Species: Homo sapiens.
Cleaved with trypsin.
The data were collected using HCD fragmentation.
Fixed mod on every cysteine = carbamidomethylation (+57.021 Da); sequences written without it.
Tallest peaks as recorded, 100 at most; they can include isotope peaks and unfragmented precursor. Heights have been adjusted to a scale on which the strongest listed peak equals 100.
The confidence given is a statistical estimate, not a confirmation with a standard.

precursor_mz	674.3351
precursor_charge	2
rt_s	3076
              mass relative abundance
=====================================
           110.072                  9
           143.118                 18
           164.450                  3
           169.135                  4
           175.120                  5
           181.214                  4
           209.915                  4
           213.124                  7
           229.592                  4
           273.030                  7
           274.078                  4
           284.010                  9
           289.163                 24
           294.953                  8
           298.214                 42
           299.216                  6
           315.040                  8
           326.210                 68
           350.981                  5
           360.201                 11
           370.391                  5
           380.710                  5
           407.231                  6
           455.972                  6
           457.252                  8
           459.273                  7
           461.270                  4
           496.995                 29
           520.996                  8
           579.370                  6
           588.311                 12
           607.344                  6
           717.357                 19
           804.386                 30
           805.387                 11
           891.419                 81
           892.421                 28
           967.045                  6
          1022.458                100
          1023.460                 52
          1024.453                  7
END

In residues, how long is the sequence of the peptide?
It has 13 residues.

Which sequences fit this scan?
1. (+42.01)-LGIMSSEEVAGGR, 99%

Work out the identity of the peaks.
175.12: y1
289.16: y3
360.20: y4
459.27: y5
588.31: y6
717.36: y7
804.39: y8
891.42: y9
1022.46: y10
213.12: b2
326.21: b3
457.25: b4
298.21: a3
299.22: a3 isotope
805.39: y8 isotope
892.42: y9 isotope
1023.46: y10 isotope

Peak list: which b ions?
b2, b3 and b4.

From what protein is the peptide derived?
Ameloblastin (AMBN, Q9NP70), residues 257 to 269.

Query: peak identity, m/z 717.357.
m/z 717.357 is y7: the last 7 residues (EEVAGGR), charge 1+.